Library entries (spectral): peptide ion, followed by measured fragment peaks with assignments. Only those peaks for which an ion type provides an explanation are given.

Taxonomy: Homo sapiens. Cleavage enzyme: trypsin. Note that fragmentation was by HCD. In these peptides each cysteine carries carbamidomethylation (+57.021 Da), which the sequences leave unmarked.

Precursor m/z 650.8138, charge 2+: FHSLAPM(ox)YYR
110.073:155 H immonium
120.082:29 F immonium
136.077:15 Y immonium
175.121:35 y1+
225.100:61 int HS
257.142:224 a2+
285.137:1000 b2+
338.186:22 y2+
354.159:100 b3-H2O+
372.171:153 b3+
409.222:29 int HSLA
467.246:43 b4-H2O+
485.256:24 b4+
501.251:17 y3+
528.298:20 a5+
538.283:26 b5-H2O+
545.284:69 y9-CH4SO++
556.292:79 b5+
568.276:85 y9-H2O++
577.283:110 y9++
584.285:26 y4-CH4SO+
618.818:38 p-CH4SO++
641.812:107 p-H2O++
681.342:187 y5-CH4SO+
728.314:19 y5-NH3+
745.340:184 y5+
752.381:127 y6-CH4SO+
816.379:133 y6+
865.465:153 y7-CH4SO+
929.462:159 y7+
952.498:633 y8-CH4SO+
998.485:45 y8-H2O+
1016.497:512 y8+
Estimated probability: 99%